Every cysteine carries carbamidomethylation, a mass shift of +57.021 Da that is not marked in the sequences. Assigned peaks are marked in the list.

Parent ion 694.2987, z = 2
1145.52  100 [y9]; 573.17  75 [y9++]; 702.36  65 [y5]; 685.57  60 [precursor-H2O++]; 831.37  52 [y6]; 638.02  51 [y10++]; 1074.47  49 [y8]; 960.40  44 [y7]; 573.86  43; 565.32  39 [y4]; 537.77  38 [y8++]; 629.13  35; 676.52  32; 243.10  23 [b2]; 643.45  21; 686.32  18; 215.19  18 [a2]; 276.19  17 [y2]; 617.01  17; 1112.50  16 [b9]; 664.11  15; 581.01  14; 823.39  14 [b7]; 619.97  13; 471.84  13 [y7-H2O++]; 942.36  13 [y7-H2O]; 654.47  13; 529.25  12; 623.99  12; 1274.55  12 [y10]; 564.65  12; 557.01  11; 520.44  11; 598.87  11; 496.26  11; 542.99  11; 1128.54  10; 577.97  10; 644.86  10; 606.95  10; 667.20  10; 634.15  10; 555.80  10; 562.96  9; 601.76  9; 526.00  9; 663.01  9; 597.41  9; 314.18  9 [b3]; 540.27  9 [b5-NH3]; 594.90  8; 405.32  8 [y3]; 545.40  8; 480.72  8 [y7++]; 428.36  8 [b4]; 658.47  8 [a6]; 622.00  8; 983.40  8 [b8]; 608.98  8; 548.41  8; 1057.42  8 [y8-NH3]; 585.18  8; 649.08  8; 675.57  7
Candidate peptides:
* LEANEEHCETR (confidence 99%)
Chemical formula: C54H86N18O23S
Calculated mass: 1386.5834 Da
Precursor mass error: -0.4 ppm
Bond coverage: 9 of 10
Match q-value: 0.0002
Measured neutral mass: 1386.583 Da
Stretches of unproven order: T10-R11

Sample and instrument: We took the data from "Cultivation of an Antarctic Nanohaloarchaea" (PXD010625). Conditions of this sample: run type: fraction series; organism: Candidatus Nanohaloarchaeum antarcticus with Halorubrum lacusprofundi (enrichment co-culture); material: cells (whole cell protein extract); extract: SDS-PAGE gel slice, in-gel trypsin digest; fraction: gel slice 52-95 kDa. Enzyme used for proteolysis: trypsin. MS/MS acquired on Orbitrap Fusion Lumos. Fragments were measured at unit resolution, so match them within 0.5 m/z.